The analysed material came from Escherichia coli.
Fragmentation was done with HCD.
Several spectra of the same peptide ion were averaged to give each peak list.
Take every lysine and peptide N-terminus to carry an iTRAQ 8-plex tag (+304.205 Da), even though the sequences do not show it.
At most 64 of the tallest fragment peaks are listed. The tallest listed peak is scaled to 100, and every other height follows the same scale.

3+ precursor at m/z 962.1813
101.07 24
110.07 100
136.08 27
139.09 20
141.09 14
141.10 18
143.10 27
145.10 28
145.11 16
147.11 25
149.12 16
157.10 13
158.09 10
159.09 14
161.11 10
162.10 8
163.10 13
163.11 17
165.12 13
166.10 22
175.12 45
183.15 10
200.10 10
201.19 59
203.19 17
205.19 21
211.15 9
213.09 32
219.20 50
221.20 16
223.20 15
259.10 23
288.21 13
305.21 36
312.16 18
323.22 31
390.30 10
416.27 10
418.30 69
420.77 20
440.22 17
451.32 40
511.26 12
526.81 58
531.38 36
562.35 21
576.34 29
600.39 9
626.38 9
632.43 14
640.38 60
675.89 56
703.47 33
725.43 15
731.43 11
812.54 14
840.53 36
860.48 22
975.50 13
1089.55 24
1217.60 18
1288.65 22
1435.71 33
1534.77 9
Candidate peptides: {"LLTAHPDVQAVFAQNDEMALGALR": "99%"}
Chemical formula: C120[13C]7H206N35[15N]O38S; Cleavages seen: 20 of 23; Source protein: Ribose import binding protein RbsB (rbsB, P02925); Location: 201-224; Protein's organism: Escherichia coli; Residues the ladder does not order: P6-D7, A19-L20, G21-A22
Assignments:
- 110.07: H immonium
- 418.30: b1
- 640.38: b9++
- 526.81: b7++
- 675.89: b10++
- 175.12: y1
- 305.21: tag ion
- 531.38: b2
- 840.53: b5
- 703.47: b4
- 1435.71: y13
- 213.09: internal PD
- 576.34: b8++
- 101.07: Q immonium
- 1089.55: y10
- 1288.65: y12
- 860.48: y8
- 420.77: b5++
- 312.16: internal PDV
- 1217.60: y11
- 440.22: internal PDVQ
- 725.43: b11++
- 632.43: b3
- 812.54: a5
- 288.21: y2
- 975.50: y9
- 511.26: internal PDVQA
- 731.43: y7
- 390.30: a1
- 416.27: y4
- 200.10: internal QA
- 158.09: y1-NH3
- 1534.77: y14
- 600.39: y6